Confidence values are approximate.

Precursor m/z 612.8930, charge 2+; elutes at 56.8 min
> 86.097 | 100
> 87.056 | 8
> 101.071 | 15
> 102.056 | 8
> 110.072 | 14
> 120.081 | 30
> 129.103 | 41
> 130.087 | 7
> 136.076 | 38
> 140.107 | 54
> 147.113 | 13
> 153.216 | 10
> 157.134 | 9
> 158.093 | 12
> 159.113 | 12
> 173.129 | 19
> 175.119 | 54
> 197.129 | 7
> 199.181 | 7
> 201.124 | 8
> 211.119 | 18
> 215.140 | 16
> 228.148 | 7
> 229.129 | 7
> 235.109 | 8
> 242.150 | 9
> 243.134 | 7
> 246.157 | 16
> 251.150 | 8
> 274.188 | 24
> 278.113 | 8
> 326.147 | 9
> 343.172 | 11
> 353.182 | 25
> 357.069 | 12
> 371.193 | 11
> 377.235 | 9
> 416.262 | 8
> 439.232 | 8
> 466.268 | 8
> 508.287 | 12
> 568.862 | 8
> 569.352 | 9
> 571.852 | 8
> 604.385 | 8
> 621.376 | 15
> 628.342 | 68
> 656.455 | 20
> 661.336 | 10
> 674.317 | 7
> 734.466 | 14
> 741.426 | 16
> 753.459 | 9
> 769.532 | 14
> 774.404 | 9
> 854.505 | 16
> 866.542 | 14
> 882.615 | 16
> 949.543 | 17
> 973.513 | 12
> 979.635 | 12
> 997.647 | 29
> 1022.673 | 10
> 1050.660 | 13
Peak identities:
mz,ion
86.097,Imm-L/I
158.093,y1-NH3+
175.119,y1+
211.119,b2-NH3+
228.148,b2+
229.129,y2-NH3+
246.157,y2+
326.147,b3-NH3+
343.172,b3+
377.235,b6++
439.232,b4-NH3+
568.862,y9-NH3++
569.352,b5+
604.385,precursor-NH3++
656.455,y5+
753.459,b6+
769.532,y6+
866.542,b7+
882.615,y7+
979.635,b8+
997.647,y8+
1022.673,a9+
1050.660,b9+
Plausible peptides: {"ARDLIK(prop)LLAR": "probable"}
Mass error: +0.0 ppm; Bond coverage: 8 of 9; Protein's organism: Homo sapiens; Observed mass: 1223.771 Da; Order not fixed by the main ion series: A1-R2

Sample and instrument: Taxon: Homo sapiens. Sample conditions: strain: U2OS; material: cells (histone gel bands from total extract). Proteolysis: trypsin. Fragmentation by HCD; spectra measured on Q Exactive HF.